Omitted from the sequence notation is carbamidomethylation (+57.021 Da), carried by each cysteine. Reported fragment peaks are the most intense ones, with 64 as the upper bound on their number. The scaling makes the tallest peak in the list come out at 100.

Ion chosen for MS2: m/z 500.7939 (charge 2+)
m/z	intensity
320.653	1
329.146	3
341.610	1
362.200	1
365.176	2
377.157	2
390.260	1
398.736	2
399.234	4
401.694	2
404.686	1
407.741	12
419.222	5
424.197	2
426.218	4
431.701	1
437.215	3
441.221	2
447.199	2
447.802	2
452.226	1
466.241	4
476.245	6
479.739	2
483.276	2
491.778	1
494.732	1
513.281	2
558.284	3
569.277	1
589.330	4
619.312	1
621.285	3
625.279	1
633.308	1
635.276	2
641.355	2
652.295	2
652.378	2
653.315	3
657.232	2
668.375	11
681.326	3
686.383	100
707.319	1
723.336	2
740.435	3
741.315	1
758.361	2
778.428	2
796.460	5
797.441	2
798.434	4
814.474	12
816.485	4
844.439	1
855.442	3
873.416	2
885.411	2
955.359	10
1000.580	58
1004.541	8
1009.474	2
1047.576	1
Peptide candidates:
  SVKPLGGTNK, probability 99%
Modifications: none
Molecular formula: C43H77N13O14
Calculated monoisotopic mass: 999.5713 Da
Precursor mass error: +1.9 ppm
Explained intensity: 67%
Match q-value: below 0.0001
Neutral mass: 999.573 Da
Peak assignments:
mz,ion
362.200,y3
398.736,y8-H2O²⁺
399.234,y8-NH3²⁺
407.741,y8²⁺
419.222,y4
476.245,y5
491.778,parent-H2O²⁺
589.330,y6
668.375,y7-H2O
686.383,y7
740.435,b8
796.460,y8-H2O
797.441,y8-NH3
814.474,y8
1000.580,parent

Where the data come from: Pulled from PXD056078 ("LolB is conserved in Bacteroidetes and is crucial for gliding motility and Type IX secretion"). The sample material stems from Flavobacterium johnsoniae. Digestion of the proteins employed trypsin. Acquisition was done on timsTOF Pro.